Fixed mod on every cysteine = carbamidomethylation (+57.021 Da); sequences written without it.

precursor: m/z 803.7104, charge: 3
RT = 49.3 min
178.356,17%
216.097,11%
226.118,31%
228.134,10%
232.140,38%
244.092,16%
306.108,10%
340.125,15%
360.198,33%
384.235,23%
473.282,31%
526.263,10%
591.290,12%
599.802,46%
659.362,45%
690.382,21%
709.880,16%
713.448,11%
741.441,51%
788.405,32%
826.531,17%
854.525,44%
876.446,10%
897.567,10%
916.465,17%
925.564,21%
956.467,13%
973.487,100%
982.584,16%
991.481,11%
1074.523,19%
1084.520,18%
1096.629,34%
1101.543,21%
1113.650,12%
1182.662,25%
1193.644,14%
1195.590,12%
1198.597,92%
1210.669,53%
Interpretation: NESDIDKDVPTGFDGEPDFLAK (prob. 60%)
Interpreted peaks:
178.356,17% [?]
216.097,11% [a2]
226.118,31% [?]
228.134,10% [?]
232.140,38% [?]
244.092,16% [b2]
306.108,10% [?]
340.125,15% [?]
360.198,33% [?]
384.235,23% [?]
473.282,31% [?]
526.263,10% [?]
591.290,12% [?]
599.802,46% [?]
659.362,45% [?]
690.382,21% [y6]
709.880,16% [?]
713.448,11% [?]
741.441,51% [?]
788.405,32% [?]
826.531,17% [?]
854.525,44% [?]
876.446,10% [y8]
897.567,10% [?]
916.465,17% [?]
925.564,21% [?]
956.467,13% [?]
973.487,100% [y18-H2O^2+]
982.584,16% [?]
991.481,11% [y9]
1074.523,19% [y20-H2O^2+]
1084.520,18% [?]
1096.629,34% [?]
1101.543,21% [?]
1113.650,12% [?]
1182.662,25% [?]
1193.644,14% [?]
1195.590,12% [?]
1198.597,92% [?]
1210.669,53% [?]
Probable co-eluting peptide: NLRPFLIAGNNPQGQEWLQGR/3 at m/z 803.43, with b2 (228.134); y2 (232.140); y3 (360.198); b3 (384.235); y4 (473.282); y5 (659.362); b6 (741.441); y6 (788.405); b7 (854.525); y7 (916.465); b8 (925.564); b9 (982.584); b10 (1096.629); y9 (1101.543); y10 (1198.597); b11 (1210.669)

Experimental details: The biological source of the sample is Arabidopsis thaliana. Conditions of this sample: material: whole seedlings; time: 11 days old. Enzymatic digestion was performed using trypsin. Measured on Orbitrap Fusion Lumos (HCD).